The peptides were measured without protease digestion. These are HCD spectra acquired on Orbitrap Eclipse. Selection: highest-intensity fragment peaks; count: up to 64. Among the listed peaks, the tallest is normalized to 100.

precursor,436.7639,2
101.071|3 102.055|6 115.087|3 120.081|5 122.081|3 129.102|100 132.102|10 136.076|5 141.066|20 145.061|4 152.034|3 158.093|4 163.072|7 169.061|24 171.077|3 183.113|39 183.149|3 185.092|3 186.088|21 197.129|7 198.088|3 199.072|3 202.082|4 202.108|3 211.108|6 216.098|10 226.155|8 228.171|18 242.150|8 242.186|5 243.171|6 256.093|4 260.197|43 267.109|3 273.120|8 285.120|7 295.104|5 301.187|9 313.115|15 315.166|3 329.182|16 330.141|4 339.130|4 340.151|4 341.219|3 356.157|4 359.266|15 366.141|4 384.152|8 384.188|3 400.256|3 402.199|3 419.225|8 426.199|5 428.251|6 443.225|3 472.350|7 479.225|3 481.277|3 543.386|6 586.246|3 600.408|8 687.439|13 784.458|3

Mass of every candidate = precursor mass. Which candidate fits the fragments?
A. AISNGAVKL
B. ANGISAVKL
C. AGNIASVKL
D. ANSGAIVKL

D

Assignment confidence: 0.99
Fragment assignments: y_2 = 260.20; b_2-NH3 = 169.06; b_2 = 186.09; SGAI internal = 329.18; b_4-NH3 = 313.12; y_3 = 359.27; y_7 = 687.44; SGA internal = 216.10; y_1 = 132.10; b_3 = 273.12; b_5-NH3 = 384.15; GAI internal = 242.15; y_6 = 600.41; y_4 = 472.35; prec-NH3++ = 428.25; y_5 = 543.39; y_2-NH3 = 243.17; y_2-H2O = 242.19; a_2 = 158.09; b_3-NH3 = 256.09; b_4 = 330.14; y_8-NH3 = 784.46; SGA-H2O internal = 198.09; GAIV internal = 341.22